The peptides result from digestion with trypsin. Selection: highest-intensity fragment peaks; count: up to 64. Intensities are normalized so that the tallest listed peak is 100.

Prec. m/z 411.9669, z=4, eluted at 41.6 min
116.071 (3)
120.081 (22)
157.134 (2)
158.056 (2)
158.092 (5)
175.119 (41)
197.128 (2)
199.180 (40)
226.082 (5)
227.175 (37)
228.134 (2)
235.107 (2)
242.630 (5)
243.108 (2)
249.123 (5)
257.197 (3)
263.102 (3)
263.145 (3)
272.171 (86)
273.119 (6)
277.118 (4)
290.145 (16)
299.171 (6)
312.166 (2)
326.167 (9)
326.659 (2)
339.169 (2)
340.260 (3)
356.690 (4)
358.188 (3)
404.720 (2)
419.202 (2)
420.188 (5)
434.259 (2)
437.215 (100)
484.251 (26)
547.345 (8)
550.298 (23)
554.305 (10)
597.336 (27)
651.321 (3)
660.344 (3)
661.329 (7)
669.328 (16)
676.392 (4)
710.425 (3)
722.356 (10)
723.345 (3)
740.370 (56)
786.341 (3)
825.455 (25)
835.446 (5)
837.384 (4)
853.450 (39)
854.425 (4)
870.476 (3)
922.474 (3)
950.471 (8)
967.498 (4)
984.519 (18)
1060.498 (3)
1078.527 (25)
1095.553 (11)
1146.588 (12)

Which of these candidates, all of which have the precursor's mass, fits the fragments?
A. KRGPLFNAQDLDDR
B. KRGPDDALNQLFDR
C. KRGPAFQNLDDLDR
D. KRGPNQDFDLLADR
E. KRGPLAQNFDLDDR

Choice B (KRGPDDALNQLFDR). b and y ion matches: 2 for A, 11 for B, 2 for C, 2 for D and 2 for E.

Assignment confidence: 99%
Fragment ions:
- imm F, 120.081
- y1-NH3, 158.092
- y1, 175.119
- int LN, 228.134
- int FD-CO, 235.107
- int NQ, 243.108
- int FD, 263.102
- y2-NH3, 273.119
- y2, 290.145
- int ALN, 299.171
- b6-H2O²⁺, 326.167
- b6-NH3²⁺, 326.659
- y3-H2O, 419.202
- y3-NH3, 420.188
- y3, 437.215
- b9²⁺, 484.251
- y4, 550.298
- b5, 554.305
- b6-H2O, 651.321
- y5-H2O, 660.344
- y5-NH3, 661.329
- b6, 669.328
- b7-H2O, 722.356
- b7-NH3, 723.345
- b7, 740.370
- a8, 825.455
- b8-H2O, 835.446
- b8, 853.450
- b9-NH3, 950.471
- b9, 967.498
- b10-NH3, 1078.527
- b10, 1095.553